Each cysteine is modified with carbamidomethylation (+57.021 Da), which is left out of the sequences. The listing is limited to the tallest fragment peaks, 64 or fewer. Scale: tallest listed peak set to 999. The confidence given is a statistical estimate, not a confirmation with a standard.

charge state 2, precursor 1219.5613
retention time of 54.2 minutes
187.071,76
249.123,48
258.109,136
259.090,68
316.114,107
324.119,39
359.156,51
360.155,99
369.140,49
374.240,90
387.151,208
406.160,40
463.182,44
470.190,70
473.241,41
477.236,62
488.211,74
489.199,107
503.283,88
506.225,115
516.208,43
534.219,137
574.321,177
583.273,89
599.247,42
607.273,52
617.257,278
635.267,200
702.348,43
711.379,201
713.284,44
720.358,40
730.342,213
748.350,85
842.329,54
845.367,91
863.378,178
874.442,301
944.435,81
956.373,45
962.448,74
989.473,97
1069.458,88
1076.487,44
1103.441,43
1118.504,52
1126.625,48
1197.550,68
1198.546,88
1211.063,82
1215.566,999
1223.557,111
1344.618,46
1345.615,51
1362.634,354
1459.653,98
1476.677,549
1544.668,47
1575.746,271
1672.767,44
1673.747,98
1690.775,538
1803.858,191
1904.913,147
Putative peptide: AGEEFTIDVNFPEDYHAENLK [high, 99%]
Modifications: none | Chemical formula: C109H156N26O38 | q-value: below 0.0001 | Protein: Trigger factor (tig, Q7N0L2) | Location: 207-227 | Neutral mass: 2437.108 Da | Order not shown by the fragments: A1-E3, N19-K21
Ions assigned:
187.071,76 <GE internal>
249.123,48 <FT internal>
258.109,136 <b3>
259.090,68 <EE internal>
316.114,107 <GEE internal>
324.119,39 <?>
359.156,51 <a4>
360.155,99 <?>
369.140,49 <b4-18>
374.240,90 <y3>
387.151,208 <b4>
406.160,40 <EEF internal>
463.182,44 <GEEF internal>
470.190,70 <?>
473.241,41 <?>
477.236,62 <FTID internal>
488.211,74 <NFPE internal>
489.199,107 <FPED internal>
503.283,88 <y4>
506.225,115 <a5>
516.208,43 <b5-18>
534.219,137 <b5>
574.321,177 <y5>
583.273,89 <?>
599.247,42 <?>
607.273,52 <a6>
617.257,278 <b6-18>
635.267,200 <b6>
702.348,43 <?>
711.379,201 <y6>
713.284,44 <PEDYHA internal>
720.358,40 <a7>
730.342,213 <b7-18>
748.350,85 <b7>
842.329,54 <?>
845.367,91 <b8-18>
863.378,178 <b8>
874.442,301 <y7>
944.435,81 <b9-18>
956.373,45 <?>
962.448,74 <b9>
989.473,97 <y8>
1069.458,88 <?>
1076.487,44 <b10>
1103.441,43 <?>
1118.504,52 <y9>
1126.625,48 <?>
1197.550,68 <y10-18>
1198.546,88 <y10-17>
1211.063,82 <?>
1215.566,999 <y10>
1223.557,111 <b11>
1344.618,46 <y11-18>
1345.615,51 <y11-17>
1362.634,354 <y11>
1459.653,98 <y12-17>
1476.677,549 <y12>
1544.668,47 <?>
1575.746,271 <y13>
1672.767,44 <y14-18>
1673.747,98 <y14-17>
1690.775,538 <y14>
1803.858,191 <y15>
1904.913,147 <y16>

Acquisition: Sampled organism(s): Photorhabdus laumondii. The sample was digested using trypsin. The experiment used Q Exactive as its mass spectrometer.